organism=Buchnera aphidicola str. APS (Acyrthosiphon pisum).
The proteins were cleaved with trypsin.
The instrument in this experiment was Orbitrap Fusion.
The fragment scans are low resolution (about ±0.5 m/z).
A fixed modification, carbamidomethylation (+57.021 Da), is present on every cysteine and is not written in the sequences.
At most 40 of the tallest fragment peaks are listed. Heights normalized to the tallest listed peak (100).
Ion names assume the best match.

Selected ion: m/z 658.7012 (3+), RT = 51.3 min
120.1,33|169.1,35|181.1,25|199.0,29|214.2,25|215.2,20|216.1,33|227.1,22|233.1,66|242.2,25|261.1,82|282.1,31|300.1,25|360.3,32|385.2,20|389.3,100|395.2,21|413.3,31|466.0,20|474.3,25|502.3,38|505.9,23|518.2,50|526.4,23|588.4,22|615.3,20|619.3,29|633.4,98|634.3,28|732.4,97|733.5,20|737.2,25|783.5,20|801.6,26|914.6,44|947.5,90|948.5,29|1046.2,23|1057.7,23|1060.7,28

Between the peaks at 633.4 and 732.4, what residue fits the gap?
The step is 99.0; valine (V) has residue mass 99.1 and matches it.

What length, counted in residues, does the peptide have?
Peptide length = 19 residues.

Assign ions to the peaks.
| m/z | ion |
|---|---|
| 360.3 | y4+ |
| 518.2 | y6+ |
| 633.4 | y7+ |
| 732.4 | y8+ |
| 947.5 | y10+ |
| 474.3 | y10++ |
| 1060.7 | y11+ |
| 737.2 | y15++ |
| 389.3 | b3+ |
| 502.3 | b4+ |
| 801.6 | b7+ |
| 615.3 | y7-H2O+ |
| 783.5 | b7-H2O+ |
| 233.1 | a2+ |
| 261.1 | y3+ or b2+ |
| 914.6 | b8+ or b18++ |
| 120.1 | imm. F |
| 634.3 | y7+ iso1 |
| 733.5 | y8+ iso1 |
| 948.5 | y10+ iso1 |

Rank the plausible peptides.
FIQIPTTLLSQVDASVGGK
How sure: very high, 99%

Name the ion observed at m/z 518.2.
mz=518.2; ion=y6+; description=the last 6 residues (ASVGGK), charge 1+